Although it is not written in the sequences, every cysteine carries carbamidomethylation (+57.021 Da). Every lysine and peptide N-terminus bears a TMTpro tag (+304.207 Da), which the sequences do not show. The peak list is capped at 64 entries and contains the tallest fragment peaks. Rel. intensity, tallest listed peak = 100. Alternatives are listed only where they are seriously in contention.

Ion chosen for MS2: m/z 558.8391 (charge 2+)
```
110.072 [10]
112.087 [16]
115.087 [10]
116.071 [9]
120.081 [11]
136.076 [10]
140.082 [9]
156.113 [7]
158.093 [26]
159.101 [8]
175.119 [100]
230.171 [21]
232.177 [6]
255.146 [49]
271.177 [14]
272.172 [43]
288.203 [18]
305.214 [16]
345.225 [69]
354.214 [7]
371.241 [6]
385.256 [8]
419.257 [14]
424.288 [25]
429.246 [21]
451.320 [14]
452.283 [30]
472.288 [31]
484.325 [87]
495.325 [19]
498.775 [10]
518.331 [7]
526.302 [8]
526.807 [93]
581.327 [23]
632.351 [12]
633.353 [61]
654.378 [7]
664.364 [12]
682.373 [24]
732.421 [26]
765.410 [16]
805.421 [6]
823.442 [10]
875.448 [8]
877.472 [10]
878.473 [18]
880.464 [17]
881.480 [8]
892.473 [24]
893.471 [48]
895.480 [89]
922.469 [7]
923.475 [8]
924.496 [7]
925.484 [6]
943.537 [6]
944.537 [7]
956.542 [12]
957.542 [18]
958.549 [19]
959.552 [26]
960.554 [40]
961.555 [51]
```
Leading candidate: NVDVIPR (very strong, 99%)
Modified residues: only the fixed ones
Formula: C43[13C]7H86N12[15N]2O14
Calculated mass: 1115.6623 Da
Order not fixed by the main ion series: none
What each peak is:
  175.119 y1
  272.172 y2
  385.256 y3
  484.325 y4
  419.257 b1
  518.331 b2
  633.353 b3
  732.421 b4
  158.093 y1-NH3
  255.146 y2-NH3
  112.087 immonium R-NH3
  305.214 whole tag

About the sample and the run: Taxon: Arabidopsis thaliana. Experimental condition: material: seedlings; medium: MS solid medium. Digest: trypsin. Mass spectrometer: Q Exactive HF. Fragmentation method: HCD.